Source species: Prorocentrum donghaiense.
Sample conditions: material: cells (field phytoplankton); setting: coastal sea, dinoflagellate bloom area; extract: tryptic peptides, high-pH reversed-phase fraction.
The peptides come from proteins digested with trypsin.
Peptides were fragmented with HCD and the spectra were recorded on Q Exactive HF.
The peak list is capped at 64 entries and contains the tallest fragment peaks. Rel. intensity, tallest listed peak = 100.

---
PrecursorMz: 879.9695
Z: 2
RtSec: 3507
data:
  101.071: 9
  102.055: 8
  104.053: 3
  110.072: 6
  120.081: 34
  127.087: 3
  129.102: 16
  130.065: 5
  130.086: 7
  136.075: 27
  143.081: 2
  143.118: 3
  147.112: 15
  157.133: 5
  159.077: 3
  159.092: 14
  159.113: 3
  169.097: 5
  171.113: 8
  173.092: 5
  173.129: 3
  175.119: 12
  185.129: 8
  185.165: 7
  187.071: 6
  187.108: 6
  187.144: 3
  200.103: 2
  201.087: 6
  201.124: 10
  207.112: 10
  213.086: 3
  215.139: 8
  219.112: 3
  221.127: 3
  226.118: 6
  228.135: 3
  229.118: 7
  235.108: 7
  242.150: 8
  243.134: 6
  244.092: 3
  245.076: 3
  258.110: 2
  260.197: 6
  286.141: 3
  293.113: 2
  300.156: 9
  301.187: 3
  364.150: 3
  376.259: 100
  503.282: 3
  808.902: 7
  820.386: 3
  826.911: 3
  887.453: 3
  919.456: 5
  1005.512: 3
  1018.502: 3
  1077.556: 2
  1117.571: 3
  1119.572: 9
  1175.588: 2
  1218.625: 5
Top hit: IGELQVSIVGMEQDLK
Match confidence: high, 99%
Runners-up: n/a
Formula: C76H131N19O26S | Calculated monoisotopic mass: 1757.9233 Da | Mass error: +0.6 ppm | Explained intensity: 21% | Backbone bonds with an ion: 8 of 15 | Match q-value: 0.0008 | Protein: Uncharacterized protein (PCOR1329_LOCUS56986, A0ABN9VG44) | Protein positions: 259-274 | Order taken from the database: I1-G2, L4-V6, S7-I8, G10-E12, Q13-D14
Assignments:
ion	m/z
Imm-Q	101.071
Imm-E	102.055
Imm-M	104.053
y_1-H2O	129.102
y_1-NH3	130.086
a_2	143.118
y_1	147.112
b_2	171.113
y_2	260.197
b_3	300.156
y_4	503.282
y_7	820.386
y_8	919.456
y_10	1119.572